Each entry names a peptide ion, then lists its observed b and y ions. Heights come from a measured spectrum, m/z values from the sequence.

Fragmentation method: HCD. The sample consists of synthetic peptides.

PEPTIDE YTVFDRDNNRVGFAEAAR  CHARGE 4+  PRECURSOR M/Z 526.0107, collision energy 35
#1 175.1190 170 y1
#2 246.1561 20 y2
#3 265.1183 90 b2
#4 317.1932 90 y3
#5 446.2358 40 y4
#6 492.5869 200 y13 3+
#7 517.2729 50 y5
#8 530.9293 50 y14 3+
#9 545.7913 20 y10 2+
#10 579.9520 410 y15 3+
#11 602.8127 150 y11 2+
#12 612.9749 999 y16 3+
#13 646.6574 779 y17 3+
#14 660.3262 40 y12 2+
#15 664.3413 20 y6
#16 721.3628 70 y7
#17 782.3832 10 b6
#18 820.4312 40 y8

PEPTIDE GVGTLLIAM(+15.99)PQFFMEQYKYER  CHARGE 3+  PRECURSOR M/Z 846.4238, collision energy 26
#1 157.0972 70 b2
#2 175.1190 80 y1
#3 214.1186 60 b3
#4 315.1663 120 b4
#5 428.2504 100 b5
#6 467.2249 70 y3
#7 541.3344 120 b6
#8 654.4185 60 b7
#9 758.3832 50 y5
#10 784.8638 70 y11 2+
#11 833.3901 999 y12 2+
#12 906.9078 420 y13 2+
#13 942.4264 709 y14 2+
#14 998.9684 490 y15 2+
#15 1015.4843 80 y7
#16 1055.5105 539 y16 2+
#17 1112.0525 230 y17 2+
#18 1146.5248 120 y8
#19 1191.0870 90 y19 2+
#20 1293.5933 140 y9
#21 1391.7391 70 b13
#22 1440.6616 90 y10
#23 1665.7729 270 y12

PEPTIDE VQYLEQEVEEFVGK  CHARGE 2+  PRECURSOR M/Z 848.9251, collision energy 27
#1 147.1128 30 y1
#2 204.1343 300 y2
#3 228.1343 999 b2
#4 303.2027 130 y3
#5 391.1976 519 b3
#6 450.2711 140 y4
#7 504.2816 90 b4
#8 579.3137 100 y5
#9 597.2878 10 y10 2+
#10 633.3243 70 b5
#11 708.3563 160 y6
#12 735.3616 80 y12 2+
#13 761.3828 30 b6
#14 799.3909 30 y13 2+
#15 807.4247 140 y7
#16 890.4254 40 b7
#17 936.4673 150 y8
#18 989.4938 30 b8
#19 1064.5259 200 y9
#20 1118.5364 10 b9
#21 1193.5685 330 y10
#22 1247.5790 20 b10
#23 1306.6525 230 y11
#24 1394.6475 10 b11
#25 1469.7158 430 y12

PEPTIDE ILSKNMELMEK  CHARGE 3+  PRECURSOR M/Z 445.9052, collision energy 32
#1 147.1128 509 y1
#2 227.1754 190 b2
#3 260.6436 10 y4 2+
#4 276.1554 360 y2
#5 407.1959 440 y3
#6 408.7178 10 b7 2+
#7 511.7541 420 y8 2+
#8 520.2800 410 y4
#9 555.2701 669 y9 2+
#10 556.3453 30 b5
#11 611.8121 390 y10 2+
#12 649.3225 280 y5
#13 687.3858 20 b6
#14 780.3630 390 y6
#15 816.4284 70 b7
#16 894.4059 999 y7
#17 1022.5009 110 y8
#18 1109.5330 100 y9

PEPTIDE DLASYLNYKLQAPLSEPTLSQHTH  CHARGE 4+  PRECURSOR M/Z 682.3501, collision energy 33
#1 156.0768 170 y1
#2 229.1183 999 b2
#3 257.1244 100 y2
#4 300.1554 290 b3
#5 305.1406 40 y5 2+
#6 361.6826 40 y6 2+
#7 387.1874 80 b4
#8 394.1833 170 y3
#9 412.2065 30 y7 2+
#10 417.2106 30 y11 3+
#11 449.5615 30 y12 3+
#12 460.7329 679 y8 2+
#13 522.2419 60 y4
#14 525.2542 20 y9 2+
#15 550.2507 20 b5
#16 568.7702 30 y10 2+
#17 609.2739 260 y5
#18 625.3122 50 y11 2+
#19 663.3348 10 b6
#20 673.8386 150 y12 2+
#21 709.3572 40 y13 2+
#22 722.3580 130 y6
#23 823.4057 90 y7
#24 893.9760 10 y16 2+
#25 920.4584 490 y8
#26 1032.5291 30 y18 2+
#27 1049.5011 30 y9
#28 1136.5331 90 y10
#29 1249.6172 20 y11
#30 1346.6699 20 y12

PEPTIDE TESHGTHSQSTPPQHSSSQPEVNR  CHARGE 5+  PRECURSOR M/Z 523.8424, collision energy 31
#1 175.1190 140 y1
#2 231.0975 150 b2
#3 289.1619 300 y2
#4 307.6665 949 y5 2+
#5 375.6619 40 b7 2+
#6 388.2303 999 y3
#7 419.1779 70 b8 2+
#8 483.2072 190 b9 2+
#9 517.2729 519 y4
#10 526.7232 190 b10 2+
#11 538.2415 100 b15 3+
#12 567.2521 140 b16 3+
#13 577.2471 250 b11 2+
#14 596.2628 120 b17 3+
#15 613.2576 240 b6
#16 614.3256 959 y5
#17 625.2735 300 b18 3+
#18 667.9597 120 b19 3+
#19 814.3619 60 b23 3+
#20 850.3746 70 b16 2+
#21 1153.4868 70 b11

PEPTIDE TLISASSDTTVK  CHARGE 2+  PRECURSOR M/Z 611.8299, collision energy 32
#1 147.1128 40 y1
#2 215.1390 759 b2
#3 246.1812 20 y2
#4 328.2231 70 b3
#5 347.2289 40 y3
#6 415.2551 20 b4
#7 448.2766 90 y4
#8 504.7640 20 y10 2+
#9 563.3035 30 y5
#10 650.3356 70 y6
#11 737.3676 260 y7
#12 808.4047 290 y8
#13 895.4367 999 y9
#14 1008.5208 569 y10

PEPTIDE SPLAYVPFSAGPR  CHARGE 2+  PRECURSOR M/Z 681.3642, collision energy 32
#1 185.0921 160 b2
#2 298.1761 250 b3
#3 329.1932 20 y3
#4 366.1954 20 y7 2+
#5 369.2133 270 b4
#6 400.2303 10 y4
#7 487.2623 40 y5
#8 532.2766 150 b5
#9 631.3450 50 b6
#10 634.3307 20 y6
#11 731.3835 999 y7
#12 830.4519 320 y8
#13 993.5153 470 y9
#14 1064.5524 350 y10
#15 1177.6365 120 y11

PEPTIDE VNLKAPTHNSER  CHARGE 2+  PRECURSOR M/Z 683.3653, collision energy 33
#1 175.1190 80 y1
#2 214.1186 500 b2
#3 327.2027 140 b3
#4 391.1936 40 y3
#5 420.7016 70 y7 2+
#6 455.2976 60 b4
#7 456.2201 60 y8 2+
#8 505.2365 40 y4
#9 520.2676 170 y9 2+
#10 526.3348 190 b5
#11 576.8096 50 y10 2+
#12 633.8311 80 y11 2+
#13 642.2954 40 y5
#14 743.3431 40 y6
#15 840.3959 999 y7
#16 911.4330 689 y8
#17 1039.5280 190 y9
#18 1152.6119 80 y10

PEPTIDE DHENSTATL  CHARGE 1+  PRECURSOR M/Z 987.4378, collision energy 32
#1 253.0931 999 b2
#2 382.1357 869 b3
#3 496.1786 689 b4
#4 583.2107 300 b5
#5 684.2584 160 b6
#6 755.2955 310 b7
#7 856.3431 180 b8

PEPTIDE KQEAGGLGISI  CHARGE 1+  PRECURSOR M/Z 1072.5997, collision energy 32
#1 219.1339 70 y2
#2 257.1608 170 b2
#3 386.2034 190 b3
#4 389.2395 20 y4
#5 457.2405 360 b4
#6 514.2620 210 b5
#7 559.3450 30 y6
#8 571.2834 270 b6
#9 616.3665 40 y7
#10 684.3675 779 b7
#11 687.4036 70 y8
#12 741.3890 480 b8
#13 816.4462 40 y9
#14 854.4730 999 b9
#15 941.5051 290 b10
#16 944.5048 40 y10